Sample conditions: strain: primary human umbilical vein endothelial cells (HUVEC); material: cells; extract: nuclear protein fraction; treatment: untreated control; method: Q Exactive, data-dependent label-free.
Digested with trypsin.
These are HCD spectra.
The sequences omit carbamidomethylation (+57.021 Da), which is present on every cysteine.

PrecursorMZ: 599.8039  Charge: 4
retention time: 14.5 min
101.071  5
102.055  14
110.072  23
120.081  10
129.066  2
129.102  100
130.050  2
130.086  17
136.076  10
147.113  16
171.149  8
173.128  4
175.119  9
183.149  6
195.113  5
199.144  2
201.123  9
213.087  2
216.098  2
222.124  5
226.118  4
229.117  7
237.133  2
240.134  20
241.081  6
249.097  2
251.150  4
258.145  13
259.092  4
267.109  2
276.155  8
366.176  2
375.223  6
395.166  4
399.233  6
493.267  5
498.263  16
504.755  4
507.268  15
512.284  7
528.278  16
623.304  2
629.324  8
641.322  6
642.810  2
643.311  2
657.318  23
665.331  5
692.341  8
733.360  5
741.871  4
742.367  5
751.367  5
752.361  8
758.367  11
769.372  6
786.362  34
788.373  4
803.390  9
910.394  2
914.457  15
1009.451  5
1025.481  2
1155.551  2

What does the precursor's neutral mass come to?
2395.186 Da, i.e. (m/z − 1.00728) × 4.

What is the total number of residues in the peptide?
19 amino acid residues.

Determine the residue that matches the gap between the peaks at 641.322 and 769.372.
The peaks are 128.050 apart, matching glutamine (Q) with residue mass 128.059.

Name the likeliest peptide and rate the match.
RLEEEEKVVEEEKQEHVEK
Certainty: almost certain, 99%

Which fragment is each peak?
147.113 [y1], 276.155 [y2], 375.223 [y3], 512.284 [y4], 641.322 [y5], 769.372 [y6], 1155.551 [y9], 642.810 [y10 2+], 692.341 [y11 2+], 741.871 [y12 2+], 399.233 [b3], 528.278 [b4], 657.318 [b5], 786.362 [b6], 914.457 [b7], 507.268 [b8 2+], 129.102 [y1-H2O], 130.086 [y1-NH3], 258.145 [y2-H2O], 623.304 [y5-H2O], 751.367 [y6-H2O], 752.361 [y6-NH3], 504.755 [y8-H2O 2+], 733.360 [y12-NH3 2+], 498.263 [b8-H2O 2+], 629.324 [a5], 758.367 [a6], 171.149 [VV-CO internal], 199.144 [VV internal], 201.123 [VE-CO internal], 229.117 [VE internal], 237.133 [HV internal], 241.081 [EE-H2O internal], 249.097 [EH-H2O internal], 259.092 [EE internal], 267.109 [EH internal], 366.176 [EHV internal], 395.166 [QEH internal], 101.071 [imm. Q], 102.055 [imm. E], 110.072 [imm. H], 643.311 [y10 2+ isotope], 742.367 [y12 2+ isotope]

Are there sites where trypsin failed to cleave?
Missed sites: 3, after R1, K7 and K13.

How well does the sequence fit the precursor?
m/z (calc) = 599.8040; error = -0.1 ppm.

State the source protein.
Microtubule-actin cross-linking factor 1, isoforms 1/2/3/4/5 (MACF1, Q9UPN3), residues 1412 to 1430.

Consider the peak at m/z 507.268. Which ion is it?
The peak at m/z 507.268 comes from b8 2+, that is, the first 8 residues (RLEEEEKV), charge 2+.